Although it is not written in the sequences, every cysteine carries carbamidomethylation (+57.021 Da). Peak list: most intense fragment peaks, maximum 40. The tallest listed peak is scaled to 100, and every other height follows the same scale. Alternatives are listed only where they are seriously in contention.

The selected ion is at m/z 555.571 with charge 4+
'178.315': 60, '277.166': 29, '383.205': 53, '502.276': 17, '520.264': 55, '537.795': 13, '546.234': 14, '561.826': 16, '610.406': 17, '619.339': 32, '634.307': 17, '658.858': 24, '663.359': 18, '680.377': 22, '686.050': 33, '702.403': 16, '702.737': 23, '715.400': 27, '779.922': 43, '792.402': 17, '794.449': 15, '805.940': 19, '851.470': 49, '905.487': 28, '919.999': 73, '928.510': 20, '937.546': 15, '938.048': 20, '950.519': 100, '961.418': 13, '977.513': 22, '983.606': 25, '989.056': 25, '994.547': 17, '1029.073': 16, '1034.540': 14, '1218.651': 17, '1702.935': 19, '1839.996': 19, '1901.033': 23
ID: DLTKVWPHKDYPLIPVGKL (strong)
PTMs: none; Chemical formula: C107H167N25O26; Matched intensity: 23%; Bonds covered: 7 of 18; From protein: Catalase (CAT, P04040)
Peak assignments:
610.406	z6
983.606	z9
937.546	z16 2+
977.513	b8
994.547	c8
561.826	c9 2+
619.339	c10 2+
805.940	c13 2+
989.056	c17 2+
702.403	c18 3+
702.737	c18 3+ iso1
938.048	z16 2+ iso1

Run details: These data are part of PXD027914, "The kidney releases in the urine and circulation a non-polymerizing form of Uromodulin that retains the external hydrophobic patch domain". The material is from Homo sapiens. Experimental condition: method: Orbitrap Fusion Lumos, chymotrypsin digest, EThcD. The enzyme used for digestion was chymotrypsin. The experiment used EThcD for fragmentation.